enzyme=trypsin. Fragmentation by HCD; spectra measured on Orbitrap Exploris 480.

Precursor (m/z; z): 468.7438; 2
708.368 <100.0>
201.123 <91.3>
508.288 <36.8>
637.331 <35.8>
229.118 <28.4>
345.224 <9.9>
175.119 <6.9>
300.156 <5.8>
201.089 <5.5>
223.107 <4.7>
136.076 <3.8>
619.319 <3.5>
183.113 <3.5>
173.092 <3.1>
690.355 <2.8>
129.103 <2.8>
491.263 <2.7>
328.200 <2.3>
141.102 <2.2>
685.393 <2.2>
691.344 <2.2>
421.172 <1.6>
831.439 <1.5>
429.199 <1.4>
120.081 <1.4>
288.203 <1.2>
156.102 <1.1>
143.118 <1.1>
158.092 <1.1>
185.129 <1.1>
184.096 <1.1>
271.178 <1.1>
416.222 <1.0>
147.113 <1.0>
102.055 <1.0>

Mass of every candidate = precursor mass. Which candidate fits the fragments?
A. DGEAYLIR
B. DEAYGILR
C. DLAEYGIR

Candidate C. b and y ions that find a matching peak: 2 for A, 2 for B and 9 for C.

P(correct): 99%
Fragment annotation: immonium E 102.055 | immonium Y 136.076 | y1-NH3 158.092 | y1 175.119 | internal-LA 185.129 | a2 201.123 | b2 229.118 | y2-NH3 271.178 | y2 288.203 | b3 300.156 | y3-NH3 328.200 | y3 345.224 | internal-AEYG 421.172 | b4 429.199 | y4-NH3 491.263 | y4 508.288 | y5-H2O 619.319 | y5 637.331 | y6-H2O 690.355 | y6-NH3 691.344 | y6 708.368